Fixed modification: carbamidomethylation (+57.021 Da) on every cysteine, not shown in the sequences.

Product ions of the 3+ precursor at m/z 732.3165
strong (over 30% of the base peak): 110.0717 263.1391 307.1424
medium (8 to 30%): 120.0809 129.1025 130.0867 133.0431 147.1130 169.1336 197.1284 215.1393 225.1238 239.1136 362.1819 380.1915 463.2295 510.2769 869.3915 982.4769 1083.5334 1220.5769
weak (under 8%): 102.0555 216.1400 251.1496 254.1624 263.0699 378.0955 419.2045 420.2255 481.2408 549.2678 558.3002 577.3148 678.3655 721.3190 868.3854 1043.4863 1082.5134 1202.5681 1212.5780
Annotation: 263.14 [y2 +PF]; 254.16 [b2 +RP]; 510.28 [b4 +QQ]; 678.37 [b6 +PA]; 1083.53 [b10]; 1212.58 [b11 +E]; 378.10 [DM(+15.99)D internal]; 102.06 [immonium E]; 120.08 [immonium F]
Best match: RPQQPASNGFEDM(+15.99)DDDIPF (0.90)
Modifications: oxidation on M13 | Molecular formula: C93H135N25O35S | Share of listed intensity explained: 25% | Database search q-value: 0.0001 | Residues whose order the peaks leave open: R1-P2, P5-A6, S7-F10, D12-I17, P18-F19

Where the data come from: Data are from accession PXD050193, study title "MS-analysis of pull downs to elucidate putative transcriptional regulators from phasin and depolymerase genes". Material from Cupriavidus necator H16 was analysed. Sample conditions: strain: Re2058/pCB113 (derived from H16); material: promoter pull-down eluate from crude protein extract; medium: mineral salts medium with canola oil and urea; treatment: promoter DNA pull-down. The enzyme used for digestion was trypsin. Mass spectrometer: Q Exactive HF. These are deconvoluted peaks, so an ion of higher charge, the precursor included, can appear at its 1+ m/z.